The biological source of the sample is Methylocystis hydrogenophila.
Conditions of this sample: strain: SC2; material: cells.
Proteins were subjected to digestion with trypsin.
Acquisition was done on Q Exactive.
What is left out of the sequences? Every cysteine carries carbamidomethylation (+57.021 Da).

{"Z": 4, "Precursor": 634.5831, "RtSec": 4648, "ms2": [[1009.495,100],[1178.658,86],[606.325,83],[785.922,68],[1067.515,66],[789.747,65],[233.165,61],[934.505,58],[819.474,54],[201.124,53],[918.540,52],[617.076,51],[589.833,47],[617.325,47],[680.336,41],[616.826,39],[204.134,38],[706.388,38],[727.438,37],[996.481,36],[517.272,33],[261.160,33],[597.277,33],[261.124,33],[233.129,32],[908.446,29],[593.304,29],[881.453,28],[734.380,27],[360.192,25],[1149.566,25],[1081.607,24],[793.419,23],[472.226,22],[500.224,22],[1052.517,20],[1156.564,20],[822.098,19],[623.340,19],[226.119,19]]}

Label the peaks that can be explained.
y10 at 1178.658; y14++ at 785.922; y22+++ at 789.747; y17++ at 934.505; y7 at 819.474; y8 at 918.540; y23++++ M+1 at 617.076; y10++ at 589.833; y23++++ M+2 at 617.325; y23++++ at 616.826; y2 at 204.134; y6 at 706.388; int PGAFSH at 597.277; y5 at 593.304; int PYV at 360.192; b12 at 1149.566; y9 at 1081.607; y23+++ at 822.098; y17+++ at 623.340; b3 at 226.119

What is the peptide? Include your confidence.
APGAFSHPTVPSAHPYVLLNFQGK - near certain, 99%